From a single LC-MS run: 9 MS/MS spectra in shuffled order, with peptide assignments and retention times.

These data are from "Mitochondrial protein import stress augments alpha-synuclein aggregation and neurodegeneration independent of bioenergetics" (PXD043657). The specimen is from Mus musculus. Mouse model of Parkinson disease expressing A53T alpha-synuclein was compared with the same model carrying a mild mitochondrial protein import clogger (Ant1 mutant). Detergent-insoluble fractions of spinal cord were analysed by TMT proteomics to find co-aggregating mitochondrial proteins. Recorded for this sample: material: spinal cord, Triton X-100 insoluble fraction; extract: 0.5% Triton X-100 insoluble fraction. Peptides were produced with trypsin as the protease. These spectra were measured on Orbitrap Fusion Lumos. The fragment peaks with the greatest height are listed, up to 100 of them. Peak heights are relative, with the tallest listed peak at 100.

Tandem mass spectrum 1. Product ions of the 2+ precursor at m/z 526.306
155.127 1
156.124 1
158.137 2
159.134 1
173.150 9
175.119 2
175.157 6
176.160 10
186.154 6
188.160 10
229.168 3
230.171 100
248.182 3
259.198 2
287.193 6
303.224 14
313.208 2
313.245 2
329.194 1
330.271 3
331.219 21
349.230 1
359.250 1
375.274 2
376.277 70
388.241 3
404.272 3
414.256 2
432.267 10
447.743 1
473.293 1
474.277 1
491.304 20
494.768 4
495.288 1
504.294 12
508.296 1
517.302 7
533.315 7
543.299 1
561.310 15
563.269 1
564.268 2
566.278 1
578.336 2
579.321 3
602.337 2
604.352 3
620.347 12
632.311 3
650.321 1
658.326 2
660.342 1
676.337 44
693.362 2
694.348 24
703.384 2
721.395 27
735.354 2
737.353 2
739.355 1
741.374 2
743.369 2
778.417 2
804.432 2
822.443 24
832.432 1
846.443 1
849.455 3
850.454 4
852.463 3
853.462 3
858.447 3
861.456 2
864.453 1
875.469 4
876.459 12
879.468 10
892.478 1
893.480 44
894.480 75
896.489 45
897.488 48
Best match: [+229.1629]-TTSTTRR
Certainty: good, 95%
Alternative assignments: n/a
Peak labels: {"y1": 175.119, "whole tag": 230.171, "a1": 303.224, "y2-H2O": 313.208, "b1": 331.219, "a2": 404.272, "b2-H2O": 414.256, "b2": 432.267, "a3": 491.304, "precursor-H2O 2+": 517.302, "y4": 533.315, "b4-H2O": 602.337, "b4": 620.347, "b5-H2O": 703.384, "b5": 721.395}
RT (min): 20.3

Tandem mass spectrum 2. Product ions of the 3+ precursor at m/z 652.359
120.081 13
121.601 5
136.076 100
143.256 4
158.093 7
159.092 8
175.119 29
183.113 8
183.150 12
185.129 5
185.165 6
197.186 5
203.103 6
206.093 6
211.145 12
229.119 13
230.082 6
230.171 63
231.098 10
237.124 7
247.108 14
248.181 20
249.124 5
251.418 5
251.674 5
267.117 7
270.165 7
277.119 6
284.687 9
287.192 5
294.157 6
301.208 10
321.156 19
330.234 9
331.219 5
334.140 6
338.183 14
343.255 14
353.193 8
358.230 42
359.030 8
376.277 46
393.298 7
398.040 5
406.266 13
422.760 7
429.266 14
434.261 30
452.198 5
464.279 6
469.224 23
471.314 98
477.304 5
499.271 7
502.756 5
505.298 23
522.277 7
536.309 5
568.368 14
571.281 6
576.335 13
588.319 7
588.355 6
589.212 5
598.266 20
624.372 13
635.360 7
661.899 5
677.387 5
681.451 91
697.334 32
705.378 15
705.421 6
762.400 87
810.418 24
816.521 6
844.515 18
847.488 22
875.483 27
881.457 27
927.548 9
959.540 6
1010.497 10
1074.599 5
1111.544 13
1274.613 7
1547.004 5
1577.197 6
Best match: [+229.1629]-QLPIYTEAIVEMYR
Certainty: firm, 99%
Alternative assignments: n/a
Peak labels: {"Y immonium": 136.076, "y1-NH3": 158.093, "y1": 175.119, "internal LP-CO": 183.150, "internal AI": 185.129, "internal TE-CO": 203.103, "internal LP": 211.145, "internal VE": 229.119, "whole tag": 230.171, "internal TE": 231.098, "y2-NH3": 321.156, "a1": 330.234, "y2": 338.183, "b1": 358.230, "y3-NH3": 452.198, "y3": 469.224, "b2": 471.314, "b3": 568.368, "y4": 598.266, "b4": 681.451, "y5": 697.334, "y6": 810.418, "a5": 816.521, "b5": 844.515, "y7": 881.457, "b6-H2O": 927.548, "y8": 1010.497, "b7": 1074.599, "y9": 1111.544, "y10": 1274.613}
RT (min): 120.2

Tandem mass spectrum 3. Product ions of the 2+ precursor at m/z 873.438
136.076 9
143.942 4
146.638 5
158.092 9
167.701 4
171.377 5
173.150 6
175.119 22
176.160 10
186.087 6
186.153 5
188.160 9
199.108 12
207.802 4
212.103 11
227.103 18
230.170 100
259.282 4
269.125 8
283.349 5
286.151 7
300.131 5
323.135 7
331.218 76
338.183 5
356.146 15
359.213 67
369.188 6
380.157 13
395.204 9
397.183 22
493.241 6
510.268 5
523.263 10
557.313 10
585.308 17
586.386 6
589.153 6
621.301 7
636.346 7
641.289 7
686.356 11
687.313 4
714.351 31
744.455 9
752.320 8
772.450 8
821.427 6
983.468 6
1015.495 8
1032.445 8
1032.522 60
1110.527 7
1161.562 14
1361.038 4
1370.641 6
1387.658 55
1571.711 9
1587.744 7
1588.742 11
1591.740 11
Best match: [+229.1629]-EPEEPNGQIQGYR
Certainty: firm, 99%
Alternative assignments: n/a
Peak labels: {"Y immonium": 136.076, "y1-NH3": 158.092, "y1": 175.119, "internal GQ": 186.087, "internal PE-CO": 199.108, "internal PN": 212.103, "internal PE": 227.103, "whole tag": 230.170, "internal PNG": 269.125, "internal NGQ": 300.131, "a1": 331.218, "y2": 338.183, "internal PEE": 356.146, "b1": 359.213, "y3": 395.204, "internal PNGQ": 397.183, "internal PNGQI": 510.268, "y4": 523.263, "a3": 557.313, "b3": 585.308, "y5": 636.346, "a4": 686.356, "b4": 714.351, "y7": 821.427, "y9-NH3": 1015.495, "y9": 1032.522, "b8": 1110.527, "y10": 1161.562, "y12-NH3": 1370.641, "y12": 1387.658}
RT (min): 56.6

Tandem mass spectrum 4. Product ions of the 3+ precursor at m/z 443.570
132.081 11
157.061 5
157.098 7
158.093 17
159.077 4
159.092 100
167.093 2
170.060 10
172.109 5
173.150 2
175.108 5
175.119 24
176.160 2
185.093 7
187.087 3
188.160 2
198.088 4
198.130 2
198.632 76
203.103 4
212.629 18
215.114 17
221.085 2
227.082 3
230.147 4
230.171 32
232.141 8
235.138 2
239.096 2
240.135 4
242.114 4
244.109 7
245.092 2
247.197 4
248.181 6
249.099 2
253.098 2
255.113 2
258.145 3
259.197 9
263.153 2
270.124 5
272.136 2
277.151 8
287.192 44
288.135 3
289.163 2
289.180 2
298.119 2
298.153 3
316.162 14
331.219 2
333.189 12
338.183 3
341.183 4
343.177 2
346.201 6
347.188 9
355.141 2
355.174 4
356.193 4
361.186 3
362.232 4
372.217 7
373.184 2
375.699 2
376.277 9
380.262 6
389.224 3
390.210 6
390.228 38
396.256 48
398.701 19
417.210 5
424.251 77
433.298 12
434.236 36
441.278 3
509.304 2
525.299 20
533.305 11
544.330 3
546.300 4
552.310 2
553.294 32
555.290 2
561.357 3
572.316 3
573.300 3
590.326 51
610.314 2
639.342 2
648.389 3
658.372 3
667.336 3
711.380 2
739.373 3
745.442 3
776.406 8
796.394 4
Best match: [+229.1629]-GHEWGVTTGR
Certainty: firm, 99%
Alternative assignments: n/a
Peak labels: {"internal GV": 157.098, "y1-NH3": 158.093, "internal TG": 159.077, "W immonium": 159.092, "internal TT-CO": 175.108, "y1": 175.119, "internal TT-H2O": 185.093, "internal TT": 203.103, "b2 2+": 212.629, "y2-NH3": 215.114, "whole tag": 230.171, "y2": 232.141, "internal GVT-H2O": 240.135, "internal WG": 244.109, "internal GVT": 258.145, "a1": 259.197, "b3 2+": 277.151, "b1": 287.192, "y3-NH3": 316.162, "y3": 333.189, "internal WGV": 343.177, "b4-H2O 2+": 361.186, "a2": 396.256, "b5 2+": 398.701, "y4-NH3": 417.210, "b2": 424.251, "y4": 434.236, "a3": 525.299, "y5": 533.305, "b3": 553.294, "y6-H2O": 572.316, "y6-NH3": 573.300, "y6": 590.326, "a4": 711.380, "b4": 739.373, "y7": 776.406, "b5": 796.394}
RT (min): 34.5

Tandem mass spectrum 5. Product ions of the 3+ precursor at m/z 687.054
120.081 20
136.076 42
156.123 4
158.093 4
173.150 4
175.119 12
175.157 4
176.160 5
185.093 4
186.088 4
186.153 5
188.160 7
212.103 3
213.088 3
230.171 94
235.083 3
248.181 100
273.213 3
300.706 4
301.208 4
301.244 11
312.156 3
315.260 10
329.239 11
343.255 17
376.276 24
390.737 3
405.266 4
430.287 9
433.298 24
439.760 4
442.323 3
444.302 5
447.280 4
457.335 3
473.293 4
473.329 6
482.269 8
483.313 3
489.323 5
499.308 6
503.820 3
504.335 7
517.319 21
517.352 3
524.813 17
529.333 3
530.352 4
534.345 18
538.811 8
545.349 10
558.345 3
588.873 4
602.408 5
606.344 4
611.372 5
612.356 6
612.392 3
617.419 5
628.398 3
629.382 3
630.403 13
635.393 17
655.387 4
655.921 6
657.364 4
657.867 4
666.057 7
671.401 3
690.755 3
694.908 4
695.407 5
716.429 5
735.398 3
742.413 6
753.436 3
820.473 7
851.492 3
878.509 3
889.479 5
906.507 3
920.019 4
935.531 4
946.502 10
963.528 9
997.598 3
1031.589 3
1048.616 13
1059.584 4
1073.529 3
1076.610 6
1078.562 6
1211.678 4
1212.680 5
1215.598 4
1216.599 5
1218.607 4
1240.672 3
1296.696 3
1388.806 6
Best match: [+229.1629]-LREMFGLYGQTTGK[+229.1629]
Certainty: firm, 99%
Alternative assignments: n/a
Peak labels: {"F immonium": 120.081, "Y immonium": 136.076, "whole tag": 230.171, "a1": 315.260, "b1": 343.255, "y1": 376.276, "y2": 433.298, "b6 2+": 482.269, "y3-NH3": 517.319, "y3": 534.345, "b7 2+": 538.811, "b3-NH3": 611.372, "b3": 628.398, "y4": 635.393, "b4-NH3": 742.413, "y6": 820.473, "a5": 878.509, "b5-NH3": 889.479, "b5": 906.507, "a6": 935.531, "b6-NH3": 946.502, "b6": 963.528, "a7": 1048.616, "b7-NH3": 1059.584, "b7": 1076.610, "b9": 1296.696}
RT (min): 91.0

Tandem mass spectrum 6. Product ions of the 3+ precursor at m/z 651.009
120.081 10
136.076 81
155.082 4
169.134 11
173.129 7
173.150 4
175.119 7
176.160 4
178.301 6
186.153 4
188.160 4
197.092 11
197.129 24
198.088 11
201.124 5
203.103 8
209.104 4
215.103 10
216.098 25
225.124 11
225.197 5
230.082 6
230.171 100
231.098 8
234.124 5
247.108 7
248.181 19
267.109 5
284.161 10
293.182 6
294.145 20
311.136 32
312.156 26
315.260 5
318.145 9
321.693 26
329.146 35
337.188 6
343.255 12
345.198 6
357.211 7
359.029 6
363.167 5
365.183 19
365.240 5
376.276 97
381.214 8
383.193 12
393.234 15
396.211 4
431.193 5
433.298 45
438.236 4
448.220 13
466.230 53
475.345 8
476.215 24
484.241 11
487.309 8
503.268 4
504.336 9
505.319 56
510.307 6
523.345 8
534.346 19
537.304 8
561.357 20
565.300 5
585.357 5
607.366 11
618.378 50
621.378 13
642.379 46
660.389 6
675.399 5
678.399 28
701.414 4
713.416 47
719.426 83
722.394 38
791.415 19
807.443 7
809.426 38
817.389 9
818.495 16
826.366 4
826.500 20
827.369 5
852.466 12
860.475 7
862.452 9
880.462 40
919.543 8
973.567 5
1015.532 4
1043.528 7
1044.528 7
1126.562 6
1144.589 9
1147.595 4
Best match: [+229.1629]-YLTDSAYTEGSTGK[+229.1629]
Certainty: firm, 99%
Alternative assignments: n/a
Peak labels: {"Y immonium": 136.076, "whole tag": 230.171, "a1": 365.240, "y1": 376.276, "b1": 393.234, "y2": 433.298, "y3": 534.346, "b3": 607.366, "y4": 621.378, "y5-H2O": 660.389, "y5": 678.399, "b4": 722.394, "b5-H2O": 791.415, "y6": 807.443, "b5": 809.426, "a6": 852.466, "b6-H2O": 862.452, "b6": 880.462, "a7": 1015.532, "b7": 1043.528, "b7 isotope": 1044.528, "b8-H2O": 1126.562}
RT (min): 78.5

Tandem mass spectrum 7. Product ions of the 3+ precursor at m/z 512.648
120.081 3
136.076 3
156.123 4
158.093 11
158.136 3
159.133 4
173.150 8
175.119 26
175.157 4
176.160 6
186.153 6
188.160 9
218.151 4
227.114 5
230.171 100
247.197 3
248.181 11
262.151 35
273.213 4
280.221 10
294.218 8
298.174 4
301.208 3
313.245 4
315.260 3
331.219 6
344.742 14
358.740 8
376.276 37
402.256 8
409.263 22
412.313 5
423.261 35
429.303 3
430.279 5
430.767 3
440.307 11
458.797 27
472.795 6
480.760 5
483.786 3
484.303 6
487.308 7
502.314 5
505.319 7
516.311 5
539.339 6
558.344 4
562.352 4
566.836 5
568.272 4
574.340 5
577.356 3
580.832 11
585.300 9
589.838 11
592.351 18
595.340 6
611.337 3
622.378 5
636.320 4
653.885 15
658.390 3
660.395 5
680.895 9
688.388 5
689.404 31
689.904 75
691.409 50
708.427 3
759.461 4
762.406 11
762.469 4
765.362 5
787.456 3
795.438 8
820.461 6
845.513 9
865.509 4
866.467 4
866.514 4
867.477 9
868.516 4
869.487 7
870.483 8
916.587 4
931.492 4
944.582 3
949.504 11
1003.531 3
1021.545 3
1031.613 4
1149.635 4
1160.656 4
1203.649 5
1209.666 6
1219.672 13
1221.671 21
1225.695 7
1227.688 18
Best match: [+229.1629]-K[+229.1629]EEVSEK[+229.1629]
Certainty: firm, 99%
Alternative assignments: n/a
Peak labels: {"whole tag": 230.171, "b1 2+": 294.218, "b2 2+": 358.740, "y1": 376.276, "b3 2+": 423.261, "b4 2+": 472.795, "y2-H2O": 487.308, "y2": 505.319, "b5 2+": 516.311, "y3-H2O": 574.340, "b6 2+": 580.832, "y3": 592.351, "y5": 820.461, "b3": 845.513, "a4": 916.587, "y6-H2O": 931.492, "b4": 944.582, "y6": 949.504, "b5": 1031.613, "b6": 1160.656}
RT (min): 39.5

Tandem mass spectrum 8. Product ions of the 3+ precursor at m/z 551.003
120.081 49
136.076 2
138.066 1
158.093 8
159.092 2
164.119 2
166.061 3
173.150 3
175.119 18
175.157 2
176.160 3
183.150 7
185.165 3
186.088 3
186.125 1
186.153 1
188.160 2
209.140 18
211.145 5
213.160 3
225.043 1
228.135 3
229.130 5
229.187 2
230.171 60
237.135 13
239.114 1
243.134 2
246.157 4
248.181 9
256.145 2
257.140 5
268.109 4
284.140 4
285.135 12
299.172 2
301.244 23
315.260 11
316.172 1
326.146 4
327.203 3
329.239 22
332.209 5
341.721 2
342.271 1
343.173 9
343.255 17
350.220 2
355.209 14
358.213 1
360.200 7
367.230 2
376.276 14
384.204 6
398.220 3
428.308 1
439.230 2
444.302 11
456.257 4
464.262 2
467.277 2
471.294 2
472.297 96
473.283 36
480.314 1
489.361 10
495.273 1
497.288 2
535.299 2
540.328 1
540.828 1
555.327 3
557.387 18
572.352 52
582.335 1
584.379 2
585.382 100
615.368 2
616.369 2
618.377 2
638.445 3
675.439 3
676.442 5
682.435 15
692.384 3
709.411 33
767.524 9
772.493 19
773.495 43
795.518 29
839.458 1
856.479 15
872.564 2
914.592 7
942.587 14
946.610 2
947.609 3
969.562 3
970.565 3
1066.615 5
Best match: [+229.1629]-IEIPLFHVLNAR
Certainty: firm, 99%
Alternative assignments: n/a
Peak labels: {"F immonium": 120.081, "y1-NH3": 158.093, "y1": 175.119, "internal IP-CO": 183.150, "internal VL-CO": 185.165, "internal NA": 186.088, "internal HV-CO": 209.140, "internal IP": 211.145, "internal VL": 213.160, "internal LN": 228.135, "y2-NH3": 229.130, "whole tag": 230.171, "internal HV": 237.135, "internal EI": 243.134, "y2": 246.157, "internal FH-CO": 257.140, "internal FH": 285.135, "internal LNA": 299.172, "a1": 315.260, "internal VLN": 327.203, "y3-NH3": 343.173, "b1": 343.255, "internal HVL": 350.220, "y6 2+": 355.209, "internal PLF": 358.213, "y3": 360.200, "internal FHV": 384.204, "internal LFH": 398.220, "a2": 444.302, "y4-NH3": 456.257, "internal HVLN": 464.262, "internal IPLF": 471.294, "b2": 472.297, "y4": 473.283, "internal PLFH": 495.273, "internal LFHV": 497.288, "b7 2+": 540.328, "b7 2+ isotope": 540.828, "y5-NH3": 555.327, "a3": 557.387, "y5": 572.352, "b3": 585.382, "b4": 682.435, "y6-NH3": 692.384, "y6": 709.411, "a5": 767.524, "b5": 795.518, "y7-NH3": 839.458, "y7": 856.479, "a6": 914.592, "b6": 942.587, "y8": 969.562, "y8 isotope": 970.565, "y9": 1066.615}
RT (min): 112.1

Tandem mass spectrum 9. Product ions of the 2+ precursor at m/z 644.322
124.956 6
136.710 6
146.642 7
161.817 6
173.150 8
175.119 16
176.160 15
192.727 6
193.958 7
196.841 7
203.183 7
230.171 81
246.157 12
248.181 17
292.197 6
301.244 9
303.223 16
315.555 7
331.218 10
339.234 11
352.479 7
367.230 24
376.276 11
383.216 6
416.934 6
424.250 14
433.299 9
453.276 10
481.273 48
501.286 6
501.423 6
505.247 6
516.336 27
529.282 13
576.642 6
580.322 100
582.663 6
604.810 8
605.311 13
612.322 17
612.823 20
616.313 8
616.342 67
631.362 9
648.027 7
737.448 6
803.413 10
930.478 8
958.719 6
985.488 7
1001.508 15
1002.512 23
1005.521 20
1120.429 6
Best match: [+229.1629]-TM[+15.9949]DDM[+15.9949]GK[+229.1629]
Certainty: good, 95%
Alternative assignments: n/a
Peak labels: {"whole tag": 230.171, "a1": 303.223, "b1": 331.218, "y1": 376.276, "y2": 433.299, "y3-CH4SO": 516.336, "b3-CH4SO": 529.282, "y3": 580.322, "precursor-CH4SO 2+": 612.322, "precursor-CH4SO 2+ isotope": 612.823, "y4-CH4SO": 631.362}
RT (min): 23.1